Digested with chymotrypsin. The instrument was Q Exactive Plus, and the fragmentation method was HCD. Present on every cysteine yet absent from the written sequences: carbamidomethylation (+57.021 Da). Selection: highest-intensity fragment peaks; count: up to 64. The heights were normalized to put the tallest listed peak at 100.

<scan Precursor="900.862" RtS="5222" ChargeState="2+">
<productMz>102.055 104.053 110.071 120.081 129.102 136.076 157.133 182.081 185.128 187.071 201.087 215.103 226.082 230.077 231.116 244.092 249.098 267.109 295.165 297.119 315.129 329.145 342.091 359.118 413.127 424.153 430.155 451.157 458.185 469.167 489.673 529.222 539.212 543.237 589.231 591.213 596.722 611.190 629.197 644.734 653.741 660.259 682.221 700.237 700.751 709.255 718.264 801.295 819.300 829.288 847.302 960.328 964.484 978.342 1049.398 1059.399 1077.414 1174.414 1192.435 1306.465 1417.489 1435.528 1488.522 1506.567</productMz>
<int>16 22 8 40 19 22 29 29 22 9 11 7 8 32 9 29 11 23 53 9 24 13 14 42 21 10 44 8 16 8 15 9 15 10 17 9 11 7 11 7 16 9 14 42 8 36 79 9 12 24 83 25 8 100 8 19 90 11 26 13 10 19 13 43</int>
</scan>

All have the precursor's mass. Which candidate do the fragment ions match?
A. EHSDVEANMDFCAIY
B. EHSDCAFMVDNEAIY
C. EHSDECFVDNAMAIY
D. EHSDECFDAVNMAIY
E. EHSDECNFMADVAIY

Answer: B

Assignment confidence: 99%
Fragment matches: 102.06 (a1), 104.05 (Imm-M), 110.07 (Imm-H), 120.08 (Imm-F), 136.08 (Imm-Y), 157.13 (int(AI-CO)), 182.08 (y1), 185.13 (int(AI)), 201.09 (int(EA)), 215.10 (int(VD)), 226.08 (int(NE-H2O)), 230.08 (int(DN)), 231.12 (int(MV)), 244.09 (int(NE)), 249.10 (b2-H2O), 267.11 (b2), 295.17 (y2), 297.12 (int(NEA-H2O)), 315.13 (int(NEA)), 329.15 (int(VDN)), 359.12 (int(DNE)), 424.15 (b7²⁺), 430.16 (int(DNEA)), 451.16 (b4-H2O), 458.19 (int(VDNE)), 469.17 (b4), 489.67 (b8²⁺), 539.21 (b9²⁺), 596.72 (b10²⁺), 611.19 (b5-H2O), 629.20 (b5), 644.73 (b11-H2O²⁺), 653.74 (b11²⁺), 682.22 (b6-H2O), 700.24 (b6), 709.26 (b12-H2O²⁺), 718.26 (b12²⁺), 829.29 (b7-H2O), 847.30 (b7), 960.33 (b8-H2O), 978.34 (b8), 1059.40 (b9-H2O), 1077.41 (b9), 1174.41 (b10-H2O), 1192.44 (b10), 1306.47 (b11), 1435.53 (b12), 1506.57 (b13)